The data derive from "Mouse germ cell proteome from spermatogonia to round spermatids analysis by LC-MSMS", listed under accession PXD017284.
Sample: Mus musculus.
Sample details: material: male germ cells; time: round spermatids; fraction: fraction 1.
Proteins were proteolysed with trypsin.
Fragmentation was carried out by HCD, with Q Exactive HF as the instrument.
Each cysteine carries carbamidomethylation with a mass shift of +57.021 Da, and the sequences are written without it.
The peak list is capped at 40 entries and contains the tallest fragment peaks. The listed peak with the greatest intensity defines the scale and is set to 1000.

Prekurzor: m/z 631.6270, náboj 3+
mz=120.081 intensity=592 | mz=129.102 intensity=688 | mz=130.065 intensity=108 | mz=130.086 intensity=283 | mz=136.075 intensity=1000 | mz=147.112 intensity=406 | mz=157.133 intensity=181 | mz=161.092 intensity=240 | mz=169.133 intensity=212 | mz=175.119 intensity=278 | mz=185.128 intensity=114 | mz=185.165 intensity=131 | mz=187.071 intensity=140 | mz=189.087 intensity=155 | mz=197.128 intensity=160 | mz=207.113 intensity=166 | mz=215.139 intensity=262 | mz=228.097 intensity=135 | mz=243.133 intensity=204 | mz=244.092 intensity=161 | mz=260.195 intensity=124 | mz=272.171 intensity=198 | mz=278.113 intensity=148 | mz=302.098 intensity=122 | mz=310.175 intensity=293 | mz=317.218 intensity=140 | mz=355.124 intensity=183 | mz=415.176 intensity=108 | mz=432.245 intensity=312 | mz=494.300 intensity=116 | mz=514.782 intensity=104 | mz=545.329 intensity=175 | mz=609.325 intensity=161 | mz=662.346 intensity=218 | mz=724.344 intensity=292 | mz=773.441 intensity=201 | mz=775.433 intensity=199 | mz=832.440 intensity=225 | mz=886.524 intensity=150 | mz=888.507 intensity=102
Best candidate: FKLEENYNMN(+0.98)DALYK [0.80]; else anything else [0.20]
Measured neutral mass: 1891.859 Da
Marked peaks: immonium F = 120.081, y1-H2O = 129.102, y1-NH3 = 130.086, immonium Y = 136.075, y1 = 147.112, int. N(+0.98)DA = 302.098, y2 = 310.175, y4 = 494.300, y5 = 609.325, y6 = 724.344